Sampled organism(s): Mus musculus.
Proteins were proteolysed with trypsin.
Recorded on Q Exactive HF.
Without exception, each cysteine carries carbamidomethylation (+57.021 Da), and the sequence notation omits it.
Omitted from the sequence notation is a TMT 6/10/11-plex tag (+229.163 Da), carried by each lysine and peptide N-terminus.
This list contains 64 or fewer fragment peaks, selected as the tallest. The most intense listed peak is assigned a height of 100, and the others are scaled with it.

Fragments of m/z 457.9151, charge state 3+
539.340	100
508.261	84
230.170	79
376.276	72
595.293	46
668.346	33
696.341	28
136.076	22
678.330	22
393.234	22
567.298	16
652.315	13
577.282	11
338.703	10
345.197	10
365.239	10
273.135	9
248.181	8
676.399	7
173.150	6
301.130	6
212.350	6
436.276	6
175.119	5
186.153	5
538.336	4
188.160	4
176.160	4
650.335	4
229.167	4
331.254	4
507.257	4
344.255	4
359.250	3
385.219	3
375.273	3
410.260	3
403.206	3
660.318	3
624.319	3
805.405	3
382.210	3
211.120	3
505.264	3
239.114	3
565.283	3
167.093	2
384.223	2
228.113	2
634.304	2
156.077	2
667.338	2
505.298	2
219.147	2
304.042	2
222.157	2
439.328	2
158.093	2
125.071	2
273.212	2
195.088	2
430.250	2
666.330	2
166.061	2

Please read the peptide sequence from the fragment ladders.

With a charge of 3+, the precursor at m/z 457.9151 amounts to 1370.723 Da as a neutral molecule.

The y ladder begins at 19.018 (water plus a proton) and is read from the C-terminus:
y1 376.276: +357.258 = K(+229.16)
y2 539.340: +163.064 = Y
y3 676.399: +137.059 = H
The whole peptide (MH+) lies 695.33 above the last y ion, matching a gap, left open

Reading from the N-terminal end, the b series starts at a proton (1.007):
b1 393.234: +392.227 = Y with the terminal +229.16
b2 508.261: +115.027 = D
b3 595.293: +87.032 = S
b4 696.341: +101.048 = T
Mass difference, last b ion to MH+ minus H2O: 657.38 = a gap, left open

Matched peptide: YDSTHYK. Calculated mass: 1370.724 Da.

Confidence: 0.99
Annotation:
m/z 136.076: imm(Y)
m/z 211.120: int(TH-CO)
m/z 230.170: tag ion
m/z 239.114: int(TH)
m/z 273.135: int(HY-CO)
m/z 301.130: int(HY)
m/z 338.703: y3^2+
m/z 359.250: y1-NH3
m/z 365.239: a1
m/z 376.276: y1
m/z 393.234: b1
m/z 508.261: b2
m/z 539.340: y2
m/z 567.298: a3
m/z 577.282: b3-H2O
m/z 595.293: b3
m/z 668.346: a4
m/z 676.399: y3
m/z 678.330: b4-H2O
m/z 696.341: b4